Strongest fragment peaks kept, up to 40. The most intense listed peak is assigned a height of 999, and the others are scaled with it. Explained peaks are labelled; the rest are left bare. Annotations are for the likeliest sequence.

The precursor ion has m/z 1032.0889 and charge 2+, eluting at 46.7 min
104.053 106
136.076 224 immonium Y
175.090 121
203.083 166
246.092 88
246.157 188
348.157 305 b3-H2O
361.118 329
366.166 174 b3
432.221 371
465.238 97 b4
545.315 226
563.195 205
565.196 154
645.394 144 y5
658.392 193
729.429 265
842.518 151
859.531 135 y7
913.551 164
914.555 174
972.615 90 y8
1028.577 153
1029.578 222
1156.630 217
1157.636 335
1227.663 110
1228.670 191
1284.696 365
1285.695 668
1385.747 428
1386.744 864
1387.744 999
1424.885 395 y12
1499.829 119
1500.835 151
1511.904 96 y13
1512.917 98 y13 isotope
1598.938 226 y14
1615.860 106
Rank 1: TTYVSSPLELITILQEKK (fairly confident, 90%)
Elemental formula: C94H159N21O30; Precursor mass error: +3.4 ppm; Share of listed intensity explained: 20%; Bond coverage: 7 of 17
Probably mixed in: AMMNDITGAQDALALLGEAR [z=2] - y2 246.157, y4 432.221, b5 563.195, y6 658.392, y7 729.429, y8 842.518, y9 913.551, y10 1028.577, y11 1156.630, y13 1284.696, y14 1385.747

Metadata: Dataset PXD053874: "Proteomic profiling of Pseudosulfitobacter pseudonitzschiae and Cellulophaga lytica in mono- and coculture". Species in the dataset: Cellulophaga lytica and Pseudosulfitobacter pseudonitzschiae. Conditions of this sample: material: cells from agar colonies; medium: RMAR agar (1.2% agar). Proteolysis was carried out with trypsin. The instrument in this experiment was Orbitrap Exploris 480; ions were fragmented by HCD.